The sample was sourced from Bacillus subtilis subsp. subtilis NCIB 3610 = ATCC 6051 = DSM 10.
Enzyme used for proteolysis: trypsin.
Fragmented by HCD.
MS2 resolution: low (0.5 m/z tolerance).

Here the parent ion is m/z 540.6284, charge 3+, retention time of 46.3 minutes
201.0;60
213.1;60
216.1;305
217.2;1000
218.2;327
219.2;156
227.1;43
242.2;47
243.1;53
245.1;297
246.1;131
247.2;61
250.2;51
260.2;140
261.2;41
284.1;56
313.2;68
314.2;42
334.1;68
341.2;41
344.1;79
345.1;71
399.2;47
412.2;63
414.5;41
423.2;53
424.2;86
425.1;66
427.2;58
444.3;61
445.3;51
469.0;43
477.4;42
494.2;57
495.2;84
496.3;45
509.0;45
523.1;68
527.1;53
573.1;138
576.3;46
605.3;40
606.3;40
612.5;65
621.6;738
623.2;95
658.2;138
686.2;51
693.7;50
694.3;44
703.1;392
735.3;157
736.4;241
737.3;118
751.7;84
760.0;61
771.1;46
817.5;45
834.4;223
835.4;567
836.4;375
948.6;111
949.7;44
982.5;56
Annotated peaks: y(10)++ = 621.6, y(11)++ = 703.1, b(2) = 216.1, y(2) = 260.2, y(9)++ or y(5) = 573.1, y(3)-H2O = 313.2, y(4) = 444.3, y(12)++ = 760.0, y(2)-H2O = 242.2, y(7) = 817.5, b(5) = 605.3
First choice: TNYPEK[Butyryl]MLELAIK
Match confidence: 0.70
Observed mass: 1618.863 Da